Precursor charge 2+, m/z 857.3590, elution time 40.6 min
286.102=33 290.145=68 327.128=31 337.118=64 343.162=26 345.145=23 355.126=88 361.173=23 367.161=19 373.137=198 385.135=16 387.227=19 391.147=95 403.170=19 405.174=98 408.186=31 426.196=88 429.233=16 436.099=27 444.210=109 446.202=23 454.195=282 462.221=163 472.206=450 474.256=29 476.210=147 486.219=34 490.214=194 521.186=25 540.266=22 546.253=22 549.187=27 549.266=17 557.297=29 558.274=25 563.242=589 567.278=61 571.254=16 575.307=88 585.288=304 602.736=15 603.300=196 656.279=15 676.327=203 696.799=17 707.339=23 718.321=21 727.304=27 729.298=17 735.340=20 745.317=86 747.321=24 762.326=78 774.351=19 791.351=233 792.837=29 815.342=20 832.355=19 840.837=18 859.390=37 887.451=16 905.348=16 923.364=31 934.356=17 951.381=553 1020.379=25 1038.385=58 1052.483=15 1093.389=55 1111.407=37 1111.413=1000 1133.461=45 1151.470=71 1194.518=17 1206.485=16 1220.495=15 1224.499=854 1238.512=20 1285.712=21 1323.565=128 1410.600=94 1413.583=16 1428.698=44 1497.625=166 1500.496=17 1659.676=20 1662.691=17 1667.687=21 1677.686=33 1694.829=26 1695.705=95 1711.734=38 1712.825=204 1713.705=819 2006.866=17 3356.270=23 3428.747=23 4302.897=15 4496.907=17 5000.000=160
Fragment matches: 290.15 y2 +DR | 405.17 y3 +D | 476.21 y4 +A | 563.24 y5 +S | 676.33 y6 +I | 791.35 y7 +D | 951.38 y8 +C[Carbamidomethyl] | 1111.41 y9 +C[Carbamidomethyl] | 1224.50 y10 +L | 1323.57 y11 +V | 1410.60 y12 +S | 1497.63 y13 +S | 792.84 y14²⁺ +S | 391.15 b4 | 490.21 b5 +V | 603.30 b6 +L | 923.36 b8 +C[Carbamidomethyl]C[Carbamidomethyl] | 1038.39 b9 +D | 1151.47 b10 +I | 1238.51 b11 +S | 934.36 y8-NH3 | 1206.49 y10-H2O | 696.80 y12-H2O²⁺ | 286.10 b3-H2O | 373.14 b4-H2O | 472.21 b5-H2O | 585.29 b6-H2O | 745.32 b7-H2O | 905.35 b8-H2O | 1020.38 b9-H2O | 1133.46 b10-H2O | 1220.50 b11-H2O | 462.22 a5 | 575.31 a6 | 1713.71 precursor | 361.17 SSSV internal | 387.23 SSVL internal | 436.10 C[Carbamidomethyl]C[Carbamidomethyl]D internal
Assignment: ESSSVLC[Carbamidomethyl]C[Carbamidomethyl]DISADDR 99%
Elemental formula: C65H108N20O30S2
Precursor mass error: +3.1 ppm
Precursor neutral mass: 1712.703 Da

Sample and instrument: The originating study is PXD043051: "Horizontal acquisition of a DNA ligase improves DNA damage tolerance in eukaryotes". The sample derives from Adineta vaga. The sample: material: whole animal soluble protein extract. The protease used was trypsin. Tandem mass spectra were obtained on timsTOF Pro.